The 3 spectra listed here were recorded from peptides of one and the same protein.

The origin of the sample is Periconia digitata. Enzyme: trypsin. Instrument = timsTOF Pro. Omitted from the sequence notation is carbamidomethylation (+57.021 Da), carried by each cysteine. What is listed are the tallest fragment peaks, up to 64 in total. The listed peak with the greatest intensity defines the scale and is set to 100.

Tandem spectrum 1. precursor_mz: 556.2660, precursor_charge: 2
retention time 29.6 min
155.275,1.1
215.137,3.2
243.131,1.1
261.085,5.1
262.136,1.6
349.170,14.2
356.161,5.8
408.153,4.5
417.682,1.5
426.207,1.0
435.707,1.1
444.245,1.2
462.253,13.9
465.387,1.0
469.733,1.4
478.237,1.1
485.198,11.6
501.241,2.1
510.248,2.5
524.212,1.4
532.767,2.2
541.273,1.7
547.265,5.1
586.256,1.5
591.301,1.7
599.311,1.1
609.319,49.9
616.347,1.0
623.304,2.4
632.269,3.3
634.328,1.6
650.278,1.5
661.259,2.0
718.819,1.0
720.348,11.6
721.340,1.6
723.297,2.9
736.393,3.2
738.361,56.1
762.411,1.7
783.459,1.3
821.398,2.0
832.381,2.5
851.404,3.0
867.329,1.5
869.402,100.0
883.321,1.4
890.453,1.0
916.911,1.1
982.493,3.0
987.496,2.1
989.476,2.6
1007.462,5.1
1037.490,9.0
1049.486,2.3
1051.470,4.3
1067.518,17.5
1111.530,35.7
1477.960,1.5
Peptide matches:
- EIMEFISDK: 99%
Interpreted peaks: 869.40 is y7, 738.36 is y6, 609.32 is y5, 1111.53 is precursor, 349.17 is y3, 462.25 is y4, 485.20 is b4-H2O, 720.35 is y6-H2O, 356.16 is b3-H2O, 547.27 is precursor-H2O++, 408.15 is internal MEF, 632.27 is b5-H2O, 215.14 is a2, 982.49 is y8, 851.40 is y7-H2O, 832.38 is b7-H2O, 591.30 is y5-H2O, 721.34 is y6-NH3, 262.14 is y2, 650.28 is b5, 444.25 is y4-H2O, 243.13 is b2, 426.21 is y7-H2O++

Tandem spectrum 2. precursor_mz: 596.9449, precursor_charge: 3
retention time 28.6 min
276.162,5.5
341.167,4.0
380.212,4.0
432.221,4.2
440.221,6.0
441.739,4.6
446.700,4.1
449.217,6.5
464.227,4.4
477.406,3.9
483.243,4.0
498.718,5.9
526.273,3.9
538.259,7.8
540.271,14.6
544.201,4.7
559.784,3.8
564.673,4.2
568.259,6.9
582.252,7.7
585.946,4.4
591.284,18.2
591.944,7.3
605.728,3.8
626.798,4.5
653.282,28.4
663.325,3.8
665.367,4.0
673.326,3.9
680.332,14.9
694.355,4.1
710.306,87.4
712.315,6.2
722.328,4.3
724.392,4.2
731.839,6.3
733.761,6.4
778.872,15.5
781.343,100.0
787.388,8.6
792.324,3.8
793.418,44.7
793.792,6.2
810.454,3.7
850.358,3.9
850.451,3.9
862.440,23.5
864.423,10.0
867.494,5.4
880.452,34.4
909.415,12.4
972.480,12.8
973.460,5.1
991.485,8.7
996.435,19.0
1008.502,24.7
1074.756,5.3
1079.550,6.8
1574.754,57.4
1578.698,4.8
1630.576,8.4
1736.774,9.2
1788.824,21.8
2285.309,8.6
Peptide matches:
- SQLDHVLSQAGDFDTR: 99%
Interpreted peaks: 781.34 is y7, 710.31 is y6, 793.42 is b7, 880.45 is b8, 653.28 is y5, 1008.50 is b9, 862.44 is b8-H2O, 996.44 is y9, 591.28 is precursor-NH3+++, 778.87 is y14-NH3++, 680.33 is b6, 540.27 is b10++, 909.42 is y8, 991.49 is b9-NH3, 787.39 is y14++, 538.26 is y4, 1079.55 is b10, 498.72 is y9++, 276.16 is y2, 722.33 is y13-NH3++, 432.22 is b8-NH3++, 446.70 is y8-NH3++, 673.33 is y12++, 559.78 is b11-H2O++

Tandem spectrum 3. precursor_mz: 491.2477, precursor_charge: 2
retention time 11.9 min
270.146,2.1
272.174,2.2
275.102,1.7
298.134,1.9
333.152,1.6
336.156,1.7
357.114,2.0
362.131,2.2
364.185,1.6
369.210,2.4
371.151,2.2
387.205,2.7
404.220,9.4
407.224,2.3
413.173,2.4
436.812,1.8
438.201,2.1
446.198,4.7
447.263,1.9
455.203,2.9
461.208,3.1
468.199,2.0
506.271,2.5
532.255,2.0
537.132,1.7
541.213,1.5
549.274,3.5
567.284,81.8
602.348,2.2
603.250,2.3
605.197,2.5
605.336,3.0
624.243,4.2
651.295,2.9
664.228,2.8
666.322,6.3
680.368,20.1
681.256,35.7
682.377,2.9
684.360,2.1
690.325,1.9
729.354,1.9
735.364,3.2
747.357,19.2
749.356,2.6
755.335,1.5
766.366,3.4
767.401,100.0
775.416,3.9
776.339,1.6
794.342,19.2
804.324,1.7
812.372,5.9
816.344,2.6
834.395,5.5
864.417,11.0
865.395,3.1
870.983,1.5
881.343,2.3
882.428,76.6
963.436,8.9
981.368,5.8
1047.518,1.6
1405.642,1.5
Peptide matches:
- VDSIYTQR: 99%
Interpreted peaks: 767.40 is y6, 567.28 is y4, 882.43 is y7, 680.37 is y5, 864.42 is y7-H2O, 404.22 is y3, 549.27 is y4-H2O, 865.40 is y7-NH3, 364.19 is internal SIY

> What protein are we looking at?
Dynactin subunit 2 (PDIGIT_LOCUS4641, A0A9W4XSW6).

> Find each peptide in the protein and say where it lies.
EIMEFISDK (220-228), VDSIYTQR (229-236), SQLDHVLSQAGDFDTR (288-303).

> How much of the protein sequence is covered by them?
covered=33; length=515 residues; coverage=6%